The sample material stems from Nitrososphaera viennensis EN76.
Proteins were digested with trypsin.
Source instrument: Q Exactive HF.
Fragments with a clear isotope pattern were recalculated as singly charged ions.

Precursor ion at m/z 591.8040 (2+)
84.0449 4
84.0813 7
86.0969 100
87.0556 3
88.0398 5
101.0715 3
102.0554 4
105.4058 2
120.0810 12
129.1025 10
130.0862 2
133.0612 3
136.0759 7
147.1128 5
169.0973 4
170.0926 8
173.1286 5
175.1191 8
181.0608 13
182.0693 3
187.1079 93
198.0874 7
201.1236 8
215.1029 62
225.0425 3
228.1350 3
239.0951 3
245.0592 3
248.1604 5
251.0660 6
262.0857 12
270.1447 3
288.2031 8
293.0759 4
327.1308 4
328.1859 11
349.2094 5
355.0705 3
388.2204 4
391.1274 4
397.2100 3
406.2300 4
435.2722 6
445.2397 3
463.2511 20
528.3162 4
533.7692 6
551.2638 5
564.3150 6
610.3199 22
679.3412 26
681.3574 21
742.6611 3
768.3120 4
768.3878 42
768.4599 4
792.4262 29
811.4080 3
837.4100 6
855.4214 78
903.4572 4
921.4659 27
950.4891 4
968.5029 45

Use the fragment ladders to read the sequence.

Converting the precursor at m/z 591.8040 (2+) to neutral mass gives 1181.593 Da.

In the y series, reading runs from the C-terminus and begins at water plus a proton (19.018):
y1 147.1128: +128.0950 = K
y2 248.1604: +101.0476 = T
y3 349.2094: +101.0490 = T
y4 406.2300: +57.0206 = G
y5 463.2511: +57.0211 = G
y6 610.3199: +147.0688 = F
y7 681.3574: +71.0375 = A
y8 768.3878: +87.0304 = S
y9 855.4214: +87.0336 = S
y10 968.5029: +113.0815 = L/I
The gap from the last y ion to the whole peptide (MH+) is 214.10, which corresponds to possibly D + V

b ladder from the N-terminus, baseline proton = 1.007:
b2 215.1029: +214.0956 = possibly D + V
b3 328.1859: +113.0830 = L/I

These singly charged ions give only part of the sequence: [gap 214.0956]LSSAFGGTTK. L stands for leucine or isoleucine, which have the same mass.

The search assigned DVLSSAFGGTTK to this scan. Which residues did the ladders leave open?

The gap of 214.0956 is DV, calculated 214.095.
The peptide's calculated mass is 1181.593 Da.

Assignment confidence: firm, 99%
Peak labels: 84.0813 (Imm-K-17), 86.0969 (Imm-L/I), 88.0398 (a1), 120.0810 (Imm-F), 129.1025 (y1-18), 130.0862 (y1-17), 147.1128 (y1), 173.1286 (int LS-28), 187.1079 (a2), 201.1236 (int LS), 215.1029 (b2), 248.1604 (y2), 328.1859 (b3), 349.2094 (y3), 388.2204 (y4-18), 397.2100 (b4-18), 406.2300 (y4), 445.2397 (y5-18), 463.2511 (y5), 610.3199 (y6), 681.3574 (y7), 768.3878 (y8), 837.4100 (y9-18), 855.4214 (y9), 950.4891 (y10-18), 968.5029 (y10)